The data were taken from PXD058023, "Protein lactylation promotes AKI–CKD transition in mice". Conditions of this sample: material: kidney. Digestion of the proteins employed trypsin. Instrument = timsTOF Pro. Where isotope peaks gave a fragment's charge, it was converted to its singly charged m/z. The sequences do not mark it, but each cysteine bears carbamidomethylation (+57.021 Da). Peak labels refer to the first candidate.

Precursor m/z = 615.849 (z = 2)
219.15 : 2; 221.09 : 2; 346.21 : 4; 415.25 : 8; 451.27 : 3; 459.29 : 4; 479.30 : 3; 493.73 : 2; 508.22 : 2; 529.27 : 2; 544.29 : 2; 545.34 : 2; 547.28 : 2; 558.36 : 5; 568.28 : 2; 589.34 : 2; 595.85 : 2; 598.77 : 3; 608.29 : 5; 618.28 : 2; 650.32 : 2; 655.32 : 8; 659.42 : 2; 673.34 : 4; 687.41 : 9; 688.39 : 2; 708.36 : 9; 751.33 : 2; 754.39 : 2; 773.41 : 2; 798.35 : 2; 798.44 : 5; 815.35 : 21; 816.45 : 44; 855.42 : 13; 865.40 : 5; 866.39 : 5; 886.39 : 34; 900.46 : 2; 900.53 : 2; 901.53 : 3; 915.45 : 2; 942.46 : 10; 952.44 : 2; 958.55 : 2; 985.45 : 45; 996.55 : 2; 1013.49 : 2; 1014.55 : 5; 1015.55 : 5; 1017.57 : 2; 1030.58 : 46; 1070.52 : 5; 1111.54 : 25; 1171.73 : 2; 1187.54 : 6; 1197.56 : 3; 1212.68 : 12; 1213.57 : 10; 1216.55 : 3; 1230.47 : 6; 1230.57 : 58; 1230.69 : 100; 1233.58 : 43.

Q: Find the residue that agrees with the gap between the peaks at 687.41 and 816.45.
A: For a gap of 129.04, the match is glutamate (E), with residue mass 129.04.

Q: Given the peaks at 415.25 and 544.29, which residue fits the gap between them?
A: Observed 129.04, residue mass 129.04, matched to glutamate (E).

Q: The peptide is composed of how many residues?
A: 11 residues.

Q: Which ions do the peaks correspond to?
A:
459.29  y5
558.36  y6
687.41  y7
816.45  y8
1030.58  y9
415.25  b3
544.29  b4
673.34  b5
900.46  b8
798.44  y8-H2O
655.32  b5-H2O
754.39  b6-H2O
1230.69  precursor

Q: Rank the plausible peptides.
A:
  SLK(+86.04)EEVGALAK (good, 90%)

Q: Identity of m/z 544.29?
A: At m/z 544.29: b4, corresponding to the first 4 residues (SLKE), charge 1+.

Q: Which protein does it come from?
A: Phenylalanine-4-hydroxylase (Pah, P16331), residues 40 to 50.